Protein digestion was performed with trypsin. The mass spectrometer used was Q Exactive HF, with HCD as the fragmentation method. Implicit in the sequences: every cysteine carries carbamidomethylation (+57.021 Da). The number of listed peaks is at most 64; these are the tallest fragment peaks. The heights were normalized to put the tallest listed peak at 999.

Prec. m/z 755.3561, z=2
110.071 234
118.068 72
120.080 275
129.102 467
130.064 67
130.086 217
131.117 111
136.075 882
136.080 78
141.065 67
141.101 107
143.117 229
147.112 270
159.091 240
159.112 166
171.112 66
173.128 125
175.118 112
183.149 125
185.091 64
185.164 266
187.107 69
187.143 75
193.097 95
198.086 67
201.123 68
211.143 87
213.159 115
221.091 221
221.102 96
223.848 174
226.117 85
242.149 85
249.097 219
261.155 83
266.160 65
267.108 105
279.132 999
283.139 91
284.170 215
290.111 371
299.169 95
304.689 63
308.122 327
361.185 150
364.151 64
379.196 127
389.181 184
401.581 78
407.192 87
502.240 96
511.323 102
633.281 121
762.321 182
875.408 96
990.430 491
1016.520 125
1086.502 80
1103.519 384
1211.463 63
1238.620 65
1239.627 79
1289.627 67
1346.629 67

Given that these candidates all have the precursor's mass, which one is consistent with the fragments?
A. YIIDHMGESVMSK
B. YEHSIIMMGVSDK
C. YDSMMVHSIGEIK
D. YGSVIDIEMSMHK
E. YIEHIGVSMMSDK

Choice D, YGSVIDIEMSMHK.

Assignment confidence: confident
Peaks accounted for: 110.07: imm(H); 129.10: y1-H2O; 130.09: y1-NH3; 136.08: imm(Y); 147.11: y1; 159.11: SV-CO internal; 185.16: VI-CO internal; 187.11: SV internal; 193.10: a2; 213.16: VI internal; 221.09: b2; 266.16: y2-H2O; 284.17: y2; 290.11: b3-H2O; 308.12: b3; 379.20: a4; 389.18: b4-H2O; 407.19: b4; 502.24: y4; 633.28: y5; 762.32: y6; 875.41: y7; 990.43: y8; 1086.50: y9-NH3; 1103.52: y9; 1289.63: y11; 1346.63: y12